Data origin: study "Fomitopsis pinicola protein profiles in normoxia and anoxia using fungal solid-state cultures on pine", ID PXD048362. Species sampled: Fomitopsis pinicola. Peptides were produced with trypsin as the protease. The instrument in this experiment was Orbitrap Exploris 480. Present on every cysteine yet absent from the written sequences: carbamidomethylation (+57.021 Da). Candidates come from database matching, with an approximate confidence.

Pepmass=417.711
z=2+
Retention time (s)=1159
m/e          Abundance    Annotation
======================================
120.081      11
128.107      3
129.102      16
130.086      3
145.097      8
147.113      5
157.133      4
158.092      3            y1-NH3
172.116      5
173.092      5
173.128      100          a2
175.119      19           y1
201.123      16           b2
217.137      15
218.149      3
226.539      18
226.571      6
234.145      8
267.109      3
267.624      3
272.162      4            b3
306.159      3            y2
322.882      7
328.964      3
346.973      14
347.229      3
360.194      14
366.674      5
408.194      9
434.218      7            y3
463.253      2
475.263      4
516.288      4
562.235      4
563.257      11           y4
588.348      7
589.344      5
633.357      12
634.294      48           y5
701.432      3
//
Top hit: SLAEQMR
How sure: 98%
Competing matches: n/a
Monoisotopic mass: 833.4065 Da; Share of listed intensity explained: 50%; Backbone bonds with an ion: 5 of 6; Precursor neutral mass: 833.407 Da; Order not fixed by the main ion series: S1-L2